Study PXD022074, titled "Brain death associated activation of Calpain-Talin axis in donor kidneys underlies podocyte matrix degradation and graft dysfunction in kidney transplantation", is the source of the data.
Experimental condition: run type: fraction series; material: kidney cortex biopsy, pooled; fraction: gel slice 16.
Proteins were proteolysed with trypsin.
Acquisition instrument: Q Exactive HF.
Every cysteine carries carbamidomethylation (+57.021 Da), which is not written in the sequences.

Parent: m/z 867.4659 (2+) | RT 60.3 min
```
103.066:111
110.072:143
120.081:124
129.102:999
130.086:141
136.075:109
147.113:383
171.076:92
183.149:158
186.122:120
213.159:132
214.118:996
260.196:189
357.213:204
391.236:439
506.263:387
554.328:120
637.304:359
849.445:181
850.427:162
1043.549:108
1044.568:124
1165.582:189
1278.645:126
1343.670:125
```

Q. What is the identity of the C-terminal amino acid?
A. K, that is, lysine.

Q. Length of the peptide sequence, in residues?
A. Length: 15 residues.

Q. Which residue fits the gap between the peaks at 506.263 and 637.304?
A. Between the peaks lies a gap of 131.041, matching methionine (M), for which the residue mass is 131.040.

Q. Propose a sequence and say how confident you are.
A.
1) KLDVLSNDLVMN(+0.98)MLK	99%

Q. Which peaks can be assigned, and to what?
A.
- 147.11: y1
- 260.20: y2
- 391.24: y3
- 506.26: y4
- 637.30: y5
- 849.45: y7
- 1278.65: y11
- 357.21: b3
- 1343.67: b12
- 129.10: y1-H2O
- 130.09: y1-NH3
- 213.16: internal VL

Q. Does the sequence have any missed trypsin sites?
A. Missed cleavages: 1; C-terminal to K1.

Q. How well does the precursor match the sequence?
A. The m/z calculates to 867.4624, so the error is +4.0 ppm.

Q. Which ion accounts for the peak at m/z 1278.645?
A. The identity of the m/z 1278.645 peak is y11: the last 11 residues (LSNDLVMNMLK), charge 1+.